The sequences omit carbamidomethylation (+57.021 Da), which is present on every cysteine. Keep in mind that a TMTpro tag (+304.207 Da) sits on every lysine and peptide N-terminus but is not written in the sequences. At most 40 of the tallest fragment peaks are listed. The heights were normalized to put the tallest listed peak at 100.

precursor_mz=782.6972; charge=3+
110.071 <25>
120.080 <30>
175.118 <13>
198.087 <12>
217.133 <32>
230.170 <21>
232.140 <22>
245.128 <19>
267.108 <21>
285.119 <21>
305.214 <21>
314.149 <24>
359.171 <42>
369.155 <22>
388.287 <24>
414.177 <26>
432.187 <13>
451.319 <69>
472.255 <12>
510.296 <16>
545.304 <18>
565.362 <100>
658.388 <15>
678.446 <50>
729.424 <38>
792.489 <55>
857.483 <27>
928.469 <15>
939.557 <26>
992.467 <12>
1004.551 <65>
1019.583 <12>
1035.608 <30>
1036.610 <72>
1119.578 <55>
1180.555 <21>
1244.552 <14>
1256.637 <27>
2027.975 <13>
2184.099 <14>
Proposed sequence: S[Phospho]M[Oxidation]DELNHDFQALALEGR, 0.99
Modified residues: phosphorylation on S1 and oxidation on M2; Calculated mass: 2345.0684 Da; Precursor error: +0.6 ppm; Explained intensity: 33%; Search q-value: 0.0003; Protein's organism: Mus musculus; Measured neutral mass: 2345.070 Da; Residues the ladder does not order: S1-N6, A13-E15
Fragment annotation:
110.071 <25> imm H
120.080 <30> imm F
175.118 <13> y1
198.087 <12> ?
217.133 <32> ?
230.170 <21> ?
232.140 <22> y2
245.128 <19> ?
267.108 <21> ?
285.119 <21> ?
305.214 <21> cleaved tag
314.149 <24> ?
359.171 <42> ?
369.155 <22> ?
388.287 <24> ?
414.177 <26> ?
432.187 <13> ?
451.319 <69> ?
472.255 <12> ?
510.296 <16> ?
545.304 <18> y5
565.362 <100> ?
658.388 <15> y6
678.446 <50> ?
729.424 <38> y7
792.489 <55> ?
857.483 <27> y8
928.469 <15> ?
939.557 <26> ?
992.467 <12> b6-H3PO4
1004.551 <65> y9
1019.583 <12> ?
1035.608 <30> ?
1036.610 <72> ?
1119.578 <55> y10
1180.555 <21> ?
1244.552 <14> b8-H3PO4
1256.637 <27> y11
2027.975 <13> ?
2184.099 <14> ?

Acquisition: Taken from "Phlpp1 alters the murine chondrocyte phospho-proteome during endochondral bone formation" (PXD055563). The sample analysed here came from Mus musculus. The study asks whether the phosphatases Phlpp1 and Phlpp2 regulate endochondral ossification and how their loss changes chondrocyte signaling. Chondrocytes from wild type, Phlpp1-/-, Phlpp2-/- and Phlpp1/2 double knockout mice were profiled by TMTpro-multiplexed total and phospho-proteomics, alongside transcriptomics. Sample details: material: chondrocytes; extract: phosphopeptide enriched (Fe-NTA); fraction: 12. Peptides were generated by digestion with trypsin. Analysis was carried out on Orbitrap Fusion Lumos.